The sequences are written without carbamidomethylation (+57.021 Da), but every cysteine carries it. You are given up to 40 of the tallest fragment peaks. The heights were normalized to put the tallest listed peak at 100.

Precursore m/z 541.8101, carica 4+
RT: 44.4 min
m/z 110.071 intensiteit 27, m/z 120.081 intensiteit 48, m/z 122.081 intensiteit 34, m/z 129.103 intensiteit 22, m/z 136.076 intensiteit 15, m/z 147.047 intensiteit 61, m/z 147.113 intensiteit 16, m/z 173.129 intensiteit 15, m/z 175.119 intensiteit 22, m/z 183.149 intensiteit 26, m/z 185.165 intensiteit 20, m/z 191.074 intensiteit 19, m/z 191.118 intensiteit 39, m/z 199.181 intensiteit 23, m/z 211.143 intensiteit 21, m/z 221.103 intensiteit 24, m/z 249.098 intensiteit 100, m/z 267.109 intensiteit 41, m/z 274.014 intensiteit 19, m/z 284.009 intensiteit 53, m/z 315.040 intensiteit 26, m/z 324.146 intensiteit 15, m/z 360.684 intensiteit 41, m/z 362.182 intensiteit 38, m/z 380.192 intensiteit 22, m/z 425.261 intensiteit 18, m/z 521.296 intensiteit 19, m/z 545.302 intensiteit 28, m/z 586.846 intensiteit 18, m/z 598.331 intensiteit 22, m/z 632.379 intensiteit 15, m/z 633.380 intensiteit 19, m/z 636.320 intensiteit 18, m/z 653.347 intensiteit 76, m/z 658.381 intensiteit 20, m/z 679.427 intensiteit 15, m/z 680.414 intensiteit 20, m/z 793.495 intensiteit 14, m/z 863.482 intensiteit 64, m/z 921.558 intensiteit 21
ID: EHILELRPAIQPLNNHIR with an M+1 precursor
Confidence in the match: fairly high
Runners-up: nothing close
Mods: none; Formula: C96H159N31O26; Calculated monoisotopic mass: 2162.2073 Da; Cleavages seen: 7 of 17; Protein: Fibrillin-2 (FBN2, P35556); Observed mass: 2163.211 Da (M+1 peak)
What each peak is:
m/z 110.071 intensiteit 27 <immonium H>, m/z 120.081 intensiteit 48 <unassigned>, m/z 122.081 intensiteit 34 <unassigned>, m/z 129.103 intensiteit 22 <unassigned>, m/z 136.076 intensiteit 15 <unassigned>, m/z 147.047 intensiteit 61 <unassigned>, m/z 147.113 intensiteit 16 <unassigned>, m/z 173.129 intensiteit 15 <unassigned>, m/z 175.119 intensiteit 22 <y1>, m/z 183.149 intensiteit 26 <unassigned>, m/z 185.165 intensiteit 20 <unassigned>, m/z 191.074 intensiteit 19 <unassigned>, m/z 191.118 intensiteit 39 <unassigned>, m/z 199.181 intensiteit 23 <unassigned>, m/z 211.143 intensiteit 21 <unassigned>, m/z 221.103 intensiteit 24 <unassigned>, m/z 249.098 intensiteit 100 <b2-H2O>, m/z 267.109 intensiteit 41 <b2>, m/z 274.014 intensiteit 19 <unassigned>, m/z 284.009 intensiteit 53 <unassigned>, m/z 315.040 intensiteit 26 <unassigned>, m/z 324.146 intensiteit 15 <unassigned>, m/z 360.684 intensiteit 41 <unassigned>, m/z 362.182 intensiteit 38 <b3-H2O>, m/z 380.192 intensiteit 22 <b3>, m/z 425.261 intensiteit 18 <y3>, m/z 521.296 intensiteit 19 <b9-H2O(2+)>, m/z 545.302 intensiteit 28 <unassigned>, m/z 586.846 intensiteit 18 <b10(2+)>, m/z 598.331 intensiteit 22 <unassigned>, m/z 632.379 intensiteit 15 <unassigned>, m/z 633.380 intensiteit 19 <unassigned>, m/z 636.320 intensiteit 18 <y5-NH3>, m/z 653.347 intensiteit 76 <y5>, m/z 658.381 intensiteit 20 <unassigned>, m/z 679.427 intensiteit 15 <unassigned>, m/z 680.414 intensiteit 20 <unassigned>, m/z 793.495 intensiteit 14 <unassigned>, m/z 863.482 intensiteit 64 <y7>, m/z 921.558 intensiteit 21 <unassigned>

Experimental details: Sample: Homo sapiens. Proteins were subjected to digestion with trypsin. Tandem mass spectra were obtained by HCD.